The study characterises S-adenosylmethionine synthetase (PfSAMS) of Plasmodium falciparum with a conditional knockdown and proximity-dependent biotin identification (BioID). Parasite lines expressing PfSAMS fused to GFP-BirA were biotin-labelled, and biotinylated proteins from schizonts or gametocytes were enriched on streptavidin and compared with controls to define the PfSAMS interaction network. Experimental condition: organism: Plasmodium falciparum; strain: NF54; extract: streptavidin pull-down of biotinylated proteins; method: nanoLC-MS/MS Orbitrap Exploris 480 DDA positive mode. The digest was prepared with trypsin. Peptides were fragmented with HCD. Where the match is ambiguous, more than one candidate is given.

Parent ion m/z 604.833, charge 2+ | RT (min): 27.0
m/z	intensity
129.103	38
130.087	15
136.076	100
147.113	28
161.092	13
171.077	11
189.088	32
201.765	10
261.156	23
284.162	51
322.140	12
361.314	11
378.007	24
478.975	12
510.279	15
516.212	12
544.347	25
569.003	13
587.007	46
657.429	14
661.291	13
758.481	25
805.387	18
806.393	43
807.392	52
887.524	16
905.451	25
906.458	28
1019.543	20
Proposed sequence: TGYETIGIINK
How sure: firm
Mods: none
Theoretical neutral mass: 1207.6449 Da
Share of listed intensity explained: 40%
Backbone bonds with an ion: 6 of 10
Neutral mass: 1207.651 Da
Stretches of unproven order: T1-Y3, G7-I9
Assigned peaks: 129.10 -> y1-H2O | 130.09 -> y1-NH3 | 136.08 -> imm. Y | 147.11 -> y1 | 261.16 -> y2 | 322.14 -> b3 | 544.35 -> y5 | 657.43 -> y6 | 758.48 -> y7 | 887.52 -> y8